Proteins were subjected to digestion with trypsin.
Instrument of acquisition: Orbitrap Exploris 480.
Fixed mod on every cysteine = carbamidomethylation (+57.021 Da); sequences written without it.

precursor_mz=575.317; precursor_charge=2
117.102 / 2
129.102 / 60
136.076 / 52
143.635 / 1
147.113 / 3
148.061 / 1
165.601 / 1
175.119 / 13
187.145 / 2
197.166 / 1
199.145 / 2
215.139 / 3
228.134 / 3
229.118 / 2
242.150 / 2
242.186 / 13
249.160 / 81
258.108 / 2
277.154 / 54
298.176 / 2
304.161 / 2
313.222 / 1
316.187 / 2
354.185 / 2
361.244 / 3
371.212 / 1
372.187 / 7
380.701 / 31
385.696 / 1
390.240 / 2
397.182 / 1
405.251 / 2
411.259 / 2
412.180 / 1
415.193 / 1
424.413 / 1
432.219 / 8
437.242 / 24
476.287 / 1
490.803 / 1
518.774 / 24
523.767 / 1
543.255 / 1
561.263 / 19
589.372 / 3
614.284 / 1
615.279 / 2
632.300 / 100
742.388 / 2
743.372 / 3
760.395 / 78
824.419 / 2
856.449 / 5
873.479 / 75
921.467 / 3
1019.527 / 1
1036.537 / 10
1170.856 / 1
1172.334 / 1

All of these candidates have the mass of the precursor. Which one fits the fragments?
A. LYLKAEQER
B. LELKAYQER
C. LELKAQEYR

Option A. Counting the matched b and y ions gives 14 for A, 5 for B and 3 for C.

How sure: 99%
Assigned peaks: Y immonium 136.076 | y1 175.119 | internal-LK 242.186 | a2 249.160 | internal-EQ 258.108 | b2 277.154 | y2 304.161 | internal-LKA 313.222 | y6-NH3^2+ 372.187 | y6^2+ 380.701 | b3 390.240 | internal-YLK 405.251 | y3-NH3 415.193 | y3 432.219 | y7^2+ 437.242 | internal-YLKA 476.287 | y8^2+ 518.774 | y4-H2O 543.255 | y4 561.263 | b5 589.372 | y5-H2O 614.284 | y5-NH3 615.279 | y5 632.300 | y6-H2O 742.388 | y6-NH3 743.372 | y6 760.395 | y7-NH3 856.449 | y7 873.479 | y8 1036.537